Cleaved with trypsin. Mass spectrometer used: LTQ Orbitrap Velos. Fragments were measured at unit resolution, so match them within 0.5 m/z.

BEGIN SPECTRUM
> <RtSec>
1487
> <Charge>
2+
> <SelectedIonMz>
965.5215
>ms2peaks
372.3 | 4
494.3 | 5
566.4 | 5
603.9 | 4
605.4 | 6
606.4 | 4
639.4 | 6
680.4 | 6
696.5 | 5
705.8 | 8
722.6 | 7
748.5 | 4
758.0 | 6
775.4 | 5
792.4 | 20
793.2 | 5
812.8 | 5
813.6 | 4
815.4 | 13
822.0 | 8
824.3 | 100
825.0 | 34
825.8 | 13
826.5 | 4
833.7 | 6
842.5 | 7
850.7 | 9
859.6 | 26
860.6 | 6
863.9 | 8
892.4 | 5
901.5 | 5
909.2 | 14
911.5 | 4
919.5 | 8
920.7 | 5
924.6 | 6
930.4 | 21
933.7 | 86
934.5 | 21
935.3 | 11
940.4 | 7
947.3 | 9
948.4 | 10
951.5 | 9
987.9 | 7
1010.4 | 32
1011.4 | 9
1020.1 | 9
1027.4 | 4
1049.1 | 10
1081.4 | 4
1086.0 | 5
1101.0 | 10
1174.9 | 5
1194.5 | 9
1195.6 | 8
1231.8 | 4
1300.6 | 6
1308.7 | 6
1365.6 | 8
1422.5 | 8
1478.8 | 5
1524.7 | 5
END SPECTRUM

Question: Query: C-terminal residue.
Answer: Lysine [K].

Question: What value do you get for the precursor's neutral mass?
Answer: It comes to 1929.028 Da, via (m/z − 1.00728) × 2.

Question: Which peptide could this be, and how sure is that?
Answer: IVAPGKGILAADESVGSM[Oxidation]AK (almost certain, 99%)

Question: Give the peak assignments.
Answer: y8+ at 824.3, y10+ at 1010.4, y11+ at 1081.4, y12+ at 1194.5, y16++ at 775.4, y18++ at 859.6, y19++ at 909.2, b6+ at 566.4, b10+ at 920.7, b16+ at 1478.8, b7-H2O+ at 605.4, y10+ iso1 at 1011.4, y12+ iso1 at 1195.6

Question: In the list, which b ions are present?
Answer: b6, b10 and b16.

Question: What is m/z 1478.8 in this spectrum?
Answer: The signal at m/z 1478.8 is annotated b16+: the first 16 residues (IVAPGKGILAADESVG), charge 1+.

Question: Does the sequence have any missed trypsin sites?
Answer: Missed cleavages: 1; C-terminal to K6.